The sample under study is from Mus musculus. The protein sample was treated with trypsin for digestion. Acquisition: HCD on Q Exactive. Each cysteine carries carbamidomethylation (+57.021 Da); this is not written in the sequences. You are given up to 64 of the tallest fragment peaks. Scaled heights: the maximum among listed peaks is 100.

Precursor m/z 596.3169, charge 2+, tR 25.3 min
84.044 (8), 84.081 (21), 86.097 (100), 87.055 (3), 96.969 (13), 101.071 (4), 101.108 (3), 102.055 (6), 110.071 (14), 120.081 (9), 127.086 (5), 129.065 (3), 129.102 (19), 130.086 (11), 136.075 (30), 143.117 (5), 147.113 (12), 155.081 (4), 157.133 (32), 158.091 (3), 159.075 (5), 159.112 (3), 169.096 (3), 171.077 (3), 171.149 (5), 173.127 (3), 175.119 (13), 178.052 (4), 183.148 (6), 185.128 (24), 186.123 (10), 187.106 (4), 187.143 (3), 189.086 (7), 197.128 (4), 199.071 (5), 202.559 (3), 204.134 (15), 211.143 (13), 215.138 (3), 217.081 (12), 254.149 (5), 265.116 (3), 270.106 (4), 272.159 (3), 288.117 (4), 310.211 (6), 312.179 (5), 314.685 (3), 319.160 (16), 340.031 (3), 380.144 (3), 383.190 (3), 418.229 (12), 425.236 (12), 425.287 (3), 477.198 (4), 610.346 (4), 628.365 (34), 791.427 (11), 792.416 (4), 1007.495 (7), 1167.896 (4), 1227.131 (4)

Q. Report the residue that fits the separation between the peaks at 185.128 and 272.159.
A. gap=87.031; residue=serine (S); residue mass=87.032

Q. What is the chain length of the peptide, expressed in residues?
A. 11 residues.

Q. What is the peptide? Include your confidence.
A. LASEYPLVDGK
Reliability: 99%
Other possibilities: none close

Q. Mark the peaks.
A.
ion	m/z
immonium E-18	84.044
immonium K-17	84.081
immonium L/I	86.097
immonium K	101.108
immonium E	102.055
y1-18	129.102
y1-17	130.086
immonium Y	136.075
y1	147.113
a2	157.133
int AS	159.075
int PL-28	183.148
b2	185.128
y2-18	186.123
y2-17	187.106
int SE-28	189.086
int SE-18	199.071
y2	204.134
int PL	211.143
int SE	217.081
b3-18	254.149
int ASE-18	270.106
b3	272.159
int ASE	288.117
int PLV	310.211
y6^2+	314.685
y3	319.160
int SEY	380.144
b4-18	383.190
y4	418.229
int PLVD	425.236
int SEYP	477.198
y6	628.365
y7	791.427
y9	1007.495

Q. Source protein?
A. Hydroxymethylglutaryl-CoA synthase, mitochondrial (Hmgcs2, P54869), residues 246 to 256.

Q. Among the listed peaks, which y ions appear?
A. y1, y2, y3, y4, y6, y7 and y9.

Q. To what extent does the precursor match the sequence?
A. m/z calculated: 596.3164. Resulting error: +0.8 ppm.

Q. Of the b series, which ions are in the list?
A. b2 and b3.